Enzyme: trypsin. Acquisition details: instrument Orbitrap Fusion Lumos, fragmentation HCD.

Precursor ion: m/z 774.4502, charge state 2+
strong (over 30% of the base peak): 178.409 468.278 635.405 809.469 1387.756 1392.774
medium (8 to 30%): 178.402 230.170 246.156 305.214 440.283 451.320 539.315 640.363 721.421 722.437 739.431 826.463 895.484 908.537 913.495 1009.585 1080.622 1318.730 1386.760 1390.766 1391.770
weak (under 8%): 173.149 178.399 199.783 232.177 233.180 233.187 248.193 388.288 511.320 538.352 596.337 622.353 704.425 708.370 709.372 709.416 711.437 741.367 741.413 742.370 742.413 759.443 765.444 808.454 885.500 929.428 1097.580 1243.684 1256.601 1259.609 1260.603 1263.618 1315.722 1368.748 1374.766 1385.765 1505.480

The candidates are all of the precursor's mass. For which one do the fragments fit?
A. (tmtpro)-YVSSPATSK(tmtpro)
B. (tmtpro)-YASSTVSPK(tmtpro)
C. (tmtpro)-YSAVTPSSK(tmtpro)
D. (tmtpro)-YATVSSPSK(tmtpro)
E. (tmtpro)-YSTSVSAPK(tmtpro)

D

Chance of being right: 99%
Interpreted peaks: 451.320 (y1) | 538.352 (y2) | 635.405 (y3) | 722.437 (y4) | 809.469 (y5) | 908.537 (y6) | 1009.585 (y7) | 1080.622 (y8) | 468.278 (b1) | 539.315 (b2) | 640.363 (b3) | 739.431 (b4) | 826.463 (b5) | 913.495 (b6) | 1097.580 (b8) | 704.425 (y4-H2O) | 622.353 (b3-H2O) | 721.421 (b4-H2O) | 808.454 (b5-H2O) | 895.484 (b6-H2O) | 440.283 (a1) | 511.320 (a2) | 711.437 (a4) | 885.500 (a6) | 765.444 (precursor-H2O 2+) | 305.214 (intact tag)